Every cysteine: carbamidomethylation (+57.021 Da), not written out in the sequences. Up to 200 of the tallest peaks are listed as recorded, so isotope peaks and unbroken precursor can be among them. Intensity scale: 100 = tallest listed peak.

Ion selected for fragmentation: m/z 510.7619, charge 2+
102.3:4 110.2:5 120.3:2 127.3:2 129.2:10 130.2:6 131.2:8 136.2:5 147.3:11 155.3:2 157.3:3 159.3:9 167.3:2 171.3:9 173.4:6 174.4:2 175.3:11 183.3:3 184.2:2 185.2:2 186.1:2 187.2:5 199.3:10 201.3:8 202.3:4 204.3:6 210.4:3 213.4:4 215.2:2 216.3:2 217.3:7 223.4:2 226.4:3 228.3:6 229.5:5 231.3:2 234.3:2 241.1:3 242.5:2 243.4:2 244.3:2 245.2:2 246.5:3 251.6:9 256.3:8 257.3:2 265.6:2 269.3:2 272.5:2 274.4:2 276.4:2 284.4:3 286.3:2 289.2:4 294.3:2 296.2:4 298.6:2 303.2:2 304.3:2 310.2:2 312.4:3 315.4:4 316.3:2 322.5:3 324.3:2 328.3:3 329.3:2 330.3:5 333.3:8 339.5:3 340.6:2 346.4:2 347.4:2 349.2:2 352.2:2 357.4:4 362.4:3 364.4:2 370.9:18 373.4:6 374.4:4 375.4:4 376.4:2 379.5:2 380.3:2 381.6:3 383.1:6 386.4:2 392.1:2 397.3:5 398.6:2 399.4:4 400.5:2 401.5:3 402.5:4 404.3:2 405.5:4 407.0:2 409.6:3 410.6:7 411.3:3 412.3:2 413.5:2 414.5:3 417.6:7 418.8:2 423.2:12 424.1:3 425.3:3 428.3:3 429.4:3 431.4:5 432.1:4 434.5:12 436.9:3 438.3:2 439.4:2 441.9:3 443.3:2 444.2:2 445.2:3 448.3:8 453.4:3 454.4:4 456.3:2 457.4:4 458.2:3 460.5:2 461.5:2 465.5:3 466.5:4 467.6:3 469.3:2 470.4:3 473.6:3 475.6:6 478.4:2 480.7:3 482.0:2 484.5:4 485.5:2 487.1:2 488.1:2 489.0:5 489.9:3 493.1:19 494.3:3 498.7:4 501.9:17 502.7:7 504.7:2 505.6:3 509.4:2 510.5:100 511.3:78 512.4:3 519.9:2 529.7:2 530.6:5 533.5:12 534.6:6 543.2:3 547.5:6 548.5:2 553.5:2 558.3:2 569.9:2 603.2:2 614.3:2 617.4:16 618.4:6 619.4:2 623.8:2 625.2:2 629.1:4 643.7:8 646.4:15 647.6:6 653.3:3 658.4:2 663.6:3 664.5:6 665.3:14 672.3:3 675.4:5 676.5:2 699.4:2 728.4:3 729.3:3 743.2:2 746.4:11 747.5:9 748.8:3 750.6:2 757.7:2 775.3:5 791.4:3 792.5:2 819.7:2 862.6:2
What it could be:
1. ASSEIVTEGK [0.99]
Modified residues: none
Calculated mass: 1019.5135 Da
Precursor error: -4.2 ppm
Matched intensity: 13%
From protein: Sentrin-specific protease 7 (Senp7, Q8BUH8)
Residues: 11-20
Species: Mus musculus
Order not shown by the fragments: S3-E4
Peaks accounted for:
501.9 → precursor-H2O^2
646.4 → y6
533.5 → y5
434.5 → y4
147.3 → y1
129.2 → y1-H2O
159.3 → b2
131.2 → a2
333.3 → y3
647.6 → y6 iso1
204.3 → y2
475.6 → y9^2
375.4 → b4
862.6 → y8

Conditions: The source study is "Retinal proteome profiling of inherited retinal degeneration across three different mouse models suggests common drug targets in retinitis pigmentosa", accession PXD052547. Source organism: Mus musculus. The sample: material: retina; genotype: RhoP23H/WT heterozygous; health: retinitis pigmentosa model (autosomal dominant). Proteins were proteolysed with trypsin. Run on Orbitrap Fusion Lumos, fragmented with HCD. Fragment masses are of low resolution, good to about 0.5 m/z.